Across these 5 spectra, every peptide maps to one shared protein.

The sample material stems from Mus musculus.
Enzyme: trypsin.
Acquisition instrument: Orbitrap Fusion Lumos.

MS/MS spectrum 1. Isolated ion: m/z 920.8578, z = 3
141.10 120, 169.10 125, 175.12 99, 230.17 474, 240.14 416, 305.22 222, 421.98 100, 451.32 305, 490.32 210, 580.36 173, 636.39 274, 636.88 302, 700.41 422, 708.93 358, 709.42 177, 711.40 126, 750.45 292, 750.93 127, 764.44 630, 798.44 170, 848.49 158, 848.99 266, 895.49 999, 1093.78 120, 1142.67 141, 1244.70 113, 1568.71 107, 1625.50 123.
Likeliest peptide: (+304.21)-K(+304.21)IEYEQQPAAVPSMEK(+304.21)
Assignment confidence: 0.99
What each peak is:
141.10 → internal-PA-CO
169.10 → internal-PA
240.14 → internal-PAA
305.22 → intact tag
451.32 → y(1)
490.32 → b(3)^2
580.36 → y(2)
636.39 → b(5)^2
700.41 → b(6)^2
711.40 → y(3)
764.44 → b(7)^2
798.44 → y(4)
848.49 → b(9)^2
848.99 → b(9)^2 isotope
895.49 → y(5)

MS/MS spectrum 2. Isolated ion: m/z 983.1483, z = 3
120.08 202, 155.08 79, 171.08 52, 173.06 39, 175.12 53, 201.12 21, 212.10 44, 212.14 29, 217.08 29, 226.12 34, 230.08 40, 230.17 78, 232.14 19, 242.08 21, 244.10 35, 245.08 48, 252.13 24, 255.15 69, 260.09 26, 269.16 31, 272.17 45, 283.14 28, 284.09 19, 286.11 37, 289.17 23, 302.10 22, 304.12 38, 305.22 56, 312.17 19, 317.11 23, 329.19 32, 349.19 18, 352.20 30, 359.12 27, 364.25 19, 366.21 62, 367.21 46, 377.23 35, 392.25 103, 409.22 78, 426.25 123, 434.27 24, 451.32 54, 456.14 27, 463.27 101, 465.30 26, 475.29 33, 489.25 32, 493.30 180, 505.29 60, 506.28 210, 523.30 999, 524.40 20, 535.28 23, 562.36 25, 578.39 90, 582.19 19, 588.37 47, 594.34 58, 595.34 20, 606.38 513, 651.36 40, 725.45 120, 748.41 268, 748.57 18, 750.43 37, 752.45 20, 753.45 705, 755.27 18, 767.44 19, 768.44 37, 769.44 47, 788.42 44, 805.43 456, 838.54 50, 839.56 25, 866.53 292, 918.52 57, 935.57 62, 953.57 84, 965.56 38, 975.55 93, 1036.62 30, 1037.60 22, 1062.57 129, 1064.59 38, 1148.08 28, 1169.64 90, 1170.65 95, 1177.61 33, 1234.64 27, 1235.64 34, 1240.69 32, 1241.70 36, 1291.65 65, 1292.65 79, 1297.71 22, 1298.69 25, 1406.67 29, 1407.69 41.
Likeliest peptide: (+304.21)-STLFLSTDAGDEDGGDSGLGPGAPPGPR
Assignment confidence: 0.99
What each peak is:
120.08 → F immonium
155.08 → internal-GP
173.06 → internal-GD
175.12 → y(1)
201.12 → internal-LS
212.10 → internal-GPG
217.08 → internal-TD
226.12 → internal-PGA
230.08 → internal-DGG
242.08 → internal-GDS-H2O
244.10 → internal-DAG
245.08 → internal-DE
252.13 → internal-PPG
255.15 → y(2)-NH3
260.09 → internal-GDS
272.17 → y(2)
283.14 → internal-GPGA
284.09 → internal-GDE-H2O
286.11 → internal-STD-H2O
289.17 → y(6)-NH3^2
302.10 → internal-GDE
304.12 → internal-STD
305.22 → intact tag
312.17 → y(3)-NH3
317.11 → internal-GGDS
329.19 → y(3)
349.19 → internal-PPGP
359.12 → internal-DAGD
364.25 → a(1)
392.25 → b(1)
409.22 → y(4)-NH3
426.25 → y(4)
465.30 → a(2)
475.29 → b(2)-H2O
493.30 → b(2)
506.28 → y(5)-NH3
523.30 → y(5)
578.39 → a(3)
588.37 → b(3)-H2O
594.34 → y(6)
606.38 → b(3)
651.36 → y(7)
725.45 → a(4)
748.41 → y(8)
753.45 → b(4)
788.42 → y(9)-NH3
805.43 → y(9)
838.54 → a(5)
866.53 → b(5)
918.52 → y(10)
935.57 → b(6)-H2O
953.57 → b(6)
975.55 → y(11)
1036.62 → b(7)-H2O
1062.57 → y(12)
1169.64 → b(8)
1170.65 → b(8) isotope
1177.61 → y(13)
1234.64 → y(14)
1235.64 → y(14) isotope
1240.69 → b(9)
1241.70 → b(9) isotope
1291.65 → y(15)
1292.65 → y(15) isotope
1297.71 → b(10)
1406.67 → y(16)
1407.69 → y(16) isotope

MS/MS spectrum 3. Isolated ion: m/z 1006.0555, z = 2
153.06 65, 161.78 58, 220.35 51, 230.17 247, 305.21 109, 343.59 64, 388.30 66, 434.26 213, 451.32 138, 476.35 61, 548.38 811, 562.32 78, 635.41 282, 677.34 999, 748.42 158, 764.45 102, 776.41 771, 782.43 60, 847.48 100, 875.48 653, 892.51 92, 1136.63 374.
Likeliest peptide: (+304.21)-EQDVVPFQESPK(+304.21)
Assignment confidence: 0.99
What each peak is:
305.21 → intact tag
434.26 → b(1)
451.32 → y(1)
548.38 → y(2)
562.32 → b(2)
635.41 → y(3)
677.34 → b(3)
748.42 → a(4)
764.45 → y(4)
776.41 → b(4)
875.48 → b(5)
892.51 → y(5)
1136.63 → y(7)

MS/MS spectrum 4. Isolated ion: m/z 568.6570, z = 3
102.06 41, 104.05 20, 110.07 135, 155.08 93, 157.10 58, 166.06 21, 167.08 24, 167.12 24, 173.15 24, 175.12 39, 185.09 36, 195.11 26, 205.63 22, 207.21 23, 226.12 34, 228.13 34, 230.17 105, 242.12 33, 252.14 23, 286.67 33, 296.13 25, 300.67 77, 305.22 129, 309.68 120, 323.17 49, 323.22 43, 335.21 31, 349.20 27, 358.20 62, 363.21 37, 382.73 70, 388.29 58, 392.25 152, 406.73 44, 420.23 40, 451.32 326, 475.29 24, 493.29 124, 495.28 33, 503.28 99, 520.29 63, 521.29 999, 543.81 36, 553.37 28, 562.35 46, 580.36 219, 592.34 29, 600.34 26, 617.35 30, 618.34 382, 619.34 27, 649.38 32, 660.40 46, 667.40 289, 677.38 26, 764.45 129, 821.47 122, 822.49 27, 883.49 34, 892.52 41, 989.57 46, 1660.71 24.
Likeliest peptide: (+304.21)-SEPPPAGPSEK(+304.21)
Assignment confidence: 0.99
What each peak is:
102.06 → E immonium
155.08 → internal-GP
157.10 → internal-PS-CO
167.08 → internal-PS-H2O
167.12 → internal-PP-CO
185.09 → internal-PS
195.11 → internal-PP
226.12 → internal-PAG
242.12 → internal-GPS
305.22 → intact tag
323.17 → internal-PPAG
363.21 → internal-PPPA
382.73 → y(4)^2
392.25 → b(1)
420.23 → internal-PPPAG
451.32 → y(1)
493.29 → a(2)
495.28 → y(7)^2
503.28 → b(2)-H2O
521.29 → b(2)
543.81 → y(8)^2
562.35 → y(2)-H2O
580.36 → y(2)
592.34 → y(9)^2
600.34 → b(3)-H2O
618.34 → b(3)
649.38 → y(3)-H2O
667.40 → y(3)
764.45 → y(4)
821.47 → y(5)
883.49 → b(6)
892.52 → y(6)
989.57 → y(7)

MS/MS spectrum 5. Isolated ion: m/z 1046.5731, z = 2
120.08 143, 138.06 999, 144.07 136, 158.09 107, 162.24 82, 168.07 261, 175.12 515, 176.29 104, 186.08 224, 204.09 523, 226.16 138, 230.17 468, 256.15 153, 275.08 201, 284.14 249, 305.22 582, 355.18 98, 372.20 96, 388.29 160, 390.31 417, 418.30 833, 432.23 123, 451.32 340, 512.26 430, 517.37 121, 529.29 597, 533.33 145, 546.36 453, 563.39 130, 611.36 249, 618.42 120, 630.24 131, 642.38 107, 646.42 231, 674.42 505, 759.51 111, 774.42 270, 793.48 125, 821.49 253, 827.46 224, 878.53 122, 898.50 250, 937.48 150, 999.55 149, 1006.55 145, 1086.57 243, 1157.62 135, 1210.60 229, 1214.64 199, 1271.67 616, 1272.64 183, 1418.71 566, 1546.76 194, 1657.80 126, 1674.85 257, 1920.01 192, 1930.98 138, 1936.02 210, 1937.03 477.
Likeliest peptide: (+304.21)-LQQFGGASTAGGALPWAR
Assignment confidence: 0.99
What each peak is:
120.08 → F immonium
158.09 → y(1)-NH3
175.12 → y(1)
256.15 → internal-PW-CO
284.14 → internal-PW
305.22 → intact tag
355.18 → internal-PWA
390.31 → a(1)
418.30 → b(1)
432.23 → y(3)
512.26 → y(4)-NH3
529.29 → y(4)
546.36 → b(2)
642.38 → y(5)
646.42 → a(3)
674.42 → b(3)
821.49 → b(4)
827.46 → y(8)
898.50 → y(9)
999.55 → y(10)
1006.55 → b(7)
1086.57 → y(11)
1157.62 → y(12)
1214.64 → y(13)
1271.67 → y(14)
1418.71 → y(15)
1546.76 → y(16)
1657.80 → y(17)-NH3
1674.85 → y(17)

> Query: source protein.
SH3 and multiple ankyrin repeat domains protein 1 (Shank1, D3YZU1).